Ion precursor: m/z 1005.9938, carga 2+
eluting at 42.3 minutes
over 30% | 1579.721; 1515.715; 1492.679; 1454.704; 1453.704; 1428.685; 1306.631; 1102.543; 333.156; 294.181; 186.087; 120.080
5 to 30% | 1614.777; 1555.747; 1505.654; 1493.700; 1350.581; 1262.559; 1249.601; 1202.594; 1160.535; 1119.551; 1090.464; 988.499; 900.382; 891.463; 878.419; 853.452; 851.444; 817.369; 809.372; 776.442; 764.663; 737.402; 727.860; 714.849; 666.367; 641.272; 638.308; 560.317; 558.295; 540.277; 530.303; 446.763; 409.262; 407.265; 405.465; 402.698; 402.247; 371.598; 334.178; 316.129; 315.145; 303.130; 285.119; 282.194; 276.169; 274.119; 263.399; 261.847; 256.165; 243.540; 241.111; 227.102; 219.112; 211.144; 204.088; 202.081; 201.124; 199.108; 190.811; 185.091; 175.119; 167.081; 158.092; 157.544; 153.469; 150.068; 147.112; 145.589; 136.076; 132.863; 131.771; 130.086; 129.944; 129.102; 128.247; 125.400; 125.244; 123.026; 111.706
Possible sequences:
1. AALSNTFGFGGHNAC[Carbamidomethyl]VIFK	99%
Modifications: carbamidomethylation on C15 | Theoretical neutral mass: 2009.9782 Da | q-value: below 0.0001 | Source protein: 3-oxoacyl-[acyl-carrier-protein] synthase 2 (fabF, A0A2D3LI89) | Species: Prevotella intermedia | Measured neutral mass: 2009.973 Da
Identified fragments: 147.11 -> y1, 294.18 -> y2, 407.27 -> y3, 666.37 -> y5, 737.40 -> y6, 851.44 -> y7, 988.50 -> y8, 1102.54 -> y10, 1249.60 -> y11, 1306.63 -> y12, 1453.70 -> y13, 878.42 -> y16^2, 256.17 -> b3, 558.30 -> b6, 1160.54 -> b12, 1505.65 -> b15, 129.10 -> y1-H2O, 130.09 -> y1-NH3, 276.17 -> y2-H2O, 540.28 -> b6-H2O, 285.12 -> internal SNT-H2O, 303.13 -> internal SNT, 120.08 -> immonium F, 1454.70 -> y13 13C

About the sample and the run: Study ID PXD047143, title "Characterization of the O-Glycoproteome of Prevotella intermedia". The sample was prepared from Prevotella intermedia ATCC 25611 = DSM 20706. Sample conditions: strain: ATCC 25611. The peptides come from proteins digested with trypsin. Which instrument? Orbitrap Fusion Lumos.